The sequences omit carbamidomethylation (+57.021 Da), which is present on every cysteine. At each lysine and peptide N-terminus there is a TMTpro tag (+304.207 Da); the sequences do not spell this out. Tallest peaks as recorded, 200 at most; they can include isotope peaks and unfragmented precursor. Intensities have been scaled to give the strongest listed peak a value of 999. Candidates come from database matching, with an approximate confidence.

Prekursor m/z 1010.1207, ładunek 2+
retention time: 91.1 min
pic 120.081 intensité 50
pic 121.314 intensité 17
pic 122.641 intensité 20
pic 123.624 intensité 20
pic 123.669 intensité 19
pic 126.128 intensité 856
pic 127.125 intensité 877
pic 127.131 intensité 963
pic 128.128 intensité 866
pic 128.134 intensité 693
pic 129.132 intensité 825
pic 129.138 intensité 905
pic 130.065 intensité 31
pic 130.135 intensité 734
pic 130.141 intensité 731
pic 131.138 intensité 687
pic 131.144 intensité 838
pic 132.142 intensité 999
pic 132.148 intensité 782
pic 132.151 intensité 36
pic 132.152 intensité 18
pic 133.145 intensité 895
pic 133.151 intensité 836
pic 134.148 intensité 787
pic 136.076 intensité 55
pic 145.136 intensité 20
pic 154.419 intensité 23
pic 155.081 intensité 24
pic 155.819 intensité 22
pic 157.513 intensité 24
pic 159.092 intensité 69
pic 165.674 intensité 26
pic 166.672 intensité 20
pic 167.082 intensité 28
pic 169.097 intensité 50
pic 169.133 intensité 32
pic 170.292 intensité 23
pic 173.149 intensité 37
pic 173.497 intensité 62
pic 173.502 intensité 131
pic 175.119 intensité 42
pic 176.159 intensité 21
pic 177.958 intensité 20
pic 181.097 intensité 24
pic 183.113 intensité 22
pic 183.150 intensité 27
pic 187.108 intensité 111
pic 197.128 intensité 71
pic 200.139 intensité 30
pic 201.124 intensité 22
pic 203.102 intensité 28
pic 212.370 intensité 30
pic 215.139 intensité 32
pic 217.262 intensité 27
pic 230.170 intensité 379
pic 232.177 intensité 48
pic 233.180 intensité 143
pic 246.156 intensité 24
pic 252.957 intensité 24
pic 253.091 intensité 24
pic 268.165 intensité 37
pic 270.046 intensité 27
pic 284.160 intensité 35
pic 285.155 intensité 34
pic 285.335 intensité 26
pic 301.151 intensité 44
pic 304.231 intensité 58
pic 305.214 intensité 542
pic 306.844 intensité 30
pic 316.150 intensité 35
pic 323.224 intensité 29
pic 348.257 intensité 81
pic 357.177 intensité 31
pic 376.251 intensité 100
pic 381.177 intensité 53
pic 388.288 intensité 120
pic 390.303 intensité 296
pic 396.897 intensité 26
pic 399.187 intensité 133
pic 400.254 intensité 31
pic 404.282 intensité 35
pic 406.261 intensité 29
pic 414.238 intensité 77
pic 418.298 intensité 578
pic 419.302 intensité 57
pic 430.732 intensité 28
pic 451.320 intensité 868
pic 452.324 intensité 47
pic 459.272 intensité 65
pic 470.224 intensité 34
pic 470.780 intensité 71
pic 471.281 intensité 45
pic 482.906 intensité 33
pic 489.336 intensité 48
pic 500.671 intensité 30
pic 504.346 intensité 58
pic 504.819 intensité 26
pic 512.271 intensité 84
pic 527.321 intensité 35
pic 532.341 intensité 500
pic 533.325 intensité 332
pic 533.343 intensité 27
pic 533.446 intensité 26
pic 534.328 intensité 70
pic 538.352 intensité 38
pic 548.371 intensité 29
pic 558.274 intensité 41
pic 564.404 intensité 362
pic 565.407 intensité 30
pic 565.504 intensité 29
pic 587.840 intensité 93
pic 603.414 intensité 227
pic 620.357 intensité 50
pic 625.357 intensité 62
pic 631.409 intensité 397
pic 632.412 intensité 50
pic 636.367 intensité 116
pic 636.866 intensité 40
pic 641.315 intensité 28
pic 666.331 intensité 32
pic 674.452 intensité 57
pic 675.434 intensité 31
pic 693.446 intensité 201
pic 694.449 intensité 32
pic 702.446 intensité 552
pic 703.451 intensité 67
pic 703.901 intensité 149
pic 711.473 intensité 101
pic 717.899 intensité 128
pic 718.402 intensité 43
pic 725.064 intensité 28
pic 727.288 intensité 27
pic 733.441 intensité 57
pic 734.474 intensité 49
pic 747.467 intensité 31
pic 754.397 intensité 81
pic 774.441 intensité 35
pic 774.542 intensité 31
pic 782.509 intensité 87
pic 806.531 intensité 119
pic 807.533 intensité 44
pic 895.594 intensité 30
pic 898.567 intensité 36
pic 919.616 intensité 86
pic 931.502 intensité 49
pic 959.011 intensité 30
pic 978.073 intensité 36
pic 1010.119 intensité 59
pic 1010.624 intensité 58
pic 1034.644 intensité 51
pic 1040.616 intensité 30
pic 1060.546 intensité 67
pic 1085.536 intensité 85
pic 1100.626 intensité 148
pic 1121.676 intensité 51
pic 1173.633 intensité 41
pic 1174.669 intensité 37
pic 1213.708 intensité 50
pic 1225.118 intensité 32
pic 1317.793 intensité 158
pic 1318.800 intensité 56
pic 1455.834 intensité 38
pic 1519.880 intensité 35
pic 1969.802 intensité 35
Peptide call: LNVAPVSDIIEIK
Confidence: 99%
Modified residues: only the fixed ones | Formula: C80[13C]14H161N17[15N]4O26 | Calculated mass: 2018.2273 Da | Mass error: -0.2 ppm | Intensity explained: 79% | Backbone bonds with an ion: 11 of 12 | Protein match: Electron transfer flavoprotein subunit alpha, mitochondrial (Etfa, P13803) | Taxon: Rattus norvegicus | Order not shown by the fragments: P5-V6
Explained peaks: 126.128 [reporter] | 127.125 [reporter] | 127.131 [reporter] | 128.128 [reporter] | 128.134 [reporter] | 129.132 [reporter] | 129.138 [reporter] | 130.135 [reporter] | 130.141 [reporter] | 131.138 [reporter] | 131.144 [reporter] | 132.142 [reporter] | 132.148 [reporter] | 132.151 [reporter] | 132.152 [reporter] | 133.145 [reporter] | 133.151 [reporter] | 134.148 [reporter] | 169.097 [int. AP] | 169.133 [int. PV-CO] | 187.108 [int. VS] | 197.128 [int. PV] | 268.165 [int. VAP] | 284.160 [int. PVS] | 285.155 [int. NVA] | 305.214 [whole tag] | 316.150 [int. SDI] | 390.303 [a1] | 399.187 [int. PVSD] | 418.298 [b1] | 419.302 [b1 iso1] | 451.320 [y1] | 452.324 [y1 iso1] | 504.346 [a2] | 512.271 [int. PVSDI] | 532.341 [b2] | 533.343 [b2 iso1] | 564.404 [y2] | 565.407 [y2 iso1] | 603.414 [a3] | 625.357 [int. PVSDII] | 631.409 [b3] | 632.412 [b3 iso1] | 674.452 [a4] | 675.434 [y3-H2O] | 693.446 [y3] | 694.449 [y3 iso1] | 702.446 [b4] | 703.451 [b4 iso1] | 806.531 [y4] | 807.533 [y4 iso1] | 898.567 [b6] | 919.616 [y5] | 1010.119 [prec²⁺] | 1010.624 [prec²⁺ iso1] | 1034.644 [y6] | 1100.626 [b8] | 1121.676 [y7] | 1213.708 [b9] | 1317.793 [y9] | 1318.800 [y9 iso1] | 1455.834 [b11]

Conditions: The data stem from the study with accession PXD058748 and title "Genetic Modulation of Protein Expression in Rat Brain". The origin of the sample is Rattus norvegicus. Sample conditions: material: whole brain. Proteins were subjected to digestion with trypsin. Peptides were fragmented with HCD and the spectra were recorded on Orbitrap Fusion.